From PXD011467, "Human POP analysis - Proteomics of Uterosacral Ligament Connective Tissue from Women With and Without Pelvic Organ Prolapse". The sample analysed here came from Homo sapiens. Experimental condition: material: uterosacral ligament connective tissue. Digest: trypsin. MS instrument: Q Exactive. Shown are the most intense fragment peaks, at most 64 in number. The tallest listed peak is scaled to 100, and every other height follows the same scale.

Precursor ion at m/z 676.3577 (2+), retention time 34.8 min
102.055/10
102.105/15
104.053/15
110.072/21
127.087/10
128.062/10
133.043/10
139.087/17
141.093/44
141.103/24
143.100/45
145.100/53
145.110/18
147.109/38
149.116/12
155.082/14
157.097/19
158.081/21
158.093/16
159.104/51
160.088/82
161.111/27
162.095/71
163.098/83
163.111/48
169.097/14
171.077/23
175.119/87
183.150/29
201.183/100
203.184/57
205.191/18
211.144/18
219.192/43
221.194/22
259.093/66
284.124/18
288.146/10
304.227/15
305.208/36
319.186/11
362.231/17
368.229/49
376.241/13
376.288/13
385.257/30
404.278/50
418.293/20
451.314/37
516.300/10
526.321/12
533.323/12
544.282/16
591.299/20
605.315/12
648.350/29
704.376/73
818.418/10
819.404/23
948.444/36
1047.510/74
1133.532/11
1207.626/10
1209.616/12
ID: [+304.2054]-VEDSTMPIR (firm)
Monoisotopic mass: 1350.7120 Da
Share of listed intensity explained: 24%
Taxon: Homo sapiens
Observed mass: 1350.701 Da
Annotation: 102.055 = imm E; 104.053 = imm M; 158.093 = y1-NH3+; 175.119 = y1+; 368.229 = y3-NH3+; 376.288 = a1+; 385.257 = y3+; 404.278 = b1+; 516.300 = y4+; 533.323 = b2+; 648.350 = b3+; 704.376 = y6+; 818.418 = b5-H2O+; 819.404 = y7+; 948.444 = y8+